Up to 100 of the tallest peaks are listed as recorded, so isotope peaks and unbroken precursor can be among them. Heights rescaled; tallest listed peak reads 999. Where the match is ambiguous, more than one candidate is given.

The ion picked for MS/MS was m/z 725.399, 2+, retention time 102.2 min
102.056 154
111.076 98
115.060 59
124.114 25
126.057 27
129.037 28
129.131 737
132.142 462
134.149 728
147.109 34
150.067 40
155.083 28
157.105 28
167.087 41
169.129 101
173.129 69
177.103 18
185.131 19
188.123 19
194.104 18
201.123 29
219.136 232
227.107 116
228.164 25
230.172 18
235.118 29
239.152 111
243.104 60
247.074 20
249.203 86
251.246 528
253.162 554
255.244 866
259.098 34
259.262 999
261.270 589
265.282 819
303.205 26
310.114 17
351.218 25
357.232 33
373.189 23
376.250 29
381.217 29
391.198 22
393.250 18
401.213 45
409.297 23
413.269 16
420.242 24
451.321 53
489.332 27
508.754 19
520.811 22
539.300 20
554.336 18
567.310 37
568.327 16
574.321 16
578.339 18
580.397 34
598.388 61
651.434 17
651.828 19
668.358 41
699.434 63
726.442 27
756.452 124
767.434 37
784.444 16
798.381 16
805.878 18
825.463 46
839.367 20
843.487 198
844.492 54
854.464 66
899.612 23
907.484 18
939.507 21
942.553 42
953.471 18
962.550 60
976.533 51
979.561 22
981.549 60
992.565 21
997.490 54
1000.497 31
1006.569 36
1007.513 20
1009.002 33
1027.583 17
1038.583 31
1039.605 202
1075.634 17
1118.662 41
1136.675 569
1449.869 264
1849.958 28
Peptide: (ac)-AEAPPVSGTFK(tmtpro), 99%
PTMs: acetylation on the N-terminus and a TMTpro tag on K11
Calculated monoisotopic mass: 1448.7836 Da
Share of listed intensity explained: 32%
Protein: Transcriptional repressor NF-X1 (Nfx1, A0A9J7GNB4)
Location: 2-12
Taxon: Cricetulus griseus
Order not shown by the fragments: A1-A3
Labelled peaks: 102.06 imm E; 129.13 reporter ion; 132.14 reporter ion; 134.15 reporter ion; 451.32 y1; 598.39 y2; 699.43 y3; 756.45 y4; 825.46 y5-H2O; 843.49 y5; 844.49 y5 M+1; 942.55 y6; 1039.61 y7; 1118.66 y8-H2O; 1136.68 y8

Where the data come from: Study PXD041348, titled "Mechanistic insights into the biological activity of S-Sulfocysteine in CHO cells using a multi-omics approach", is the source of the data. Biological source: Cricetulus griseus. Sample details: run type: fraction series; strain: CHO-K1 GS; material: cells; extract: tryptic peptides, high pH reversed-phase fraction; fraction: fraction 2. The digestion used trypsin. Acquired on timsTOF Pro.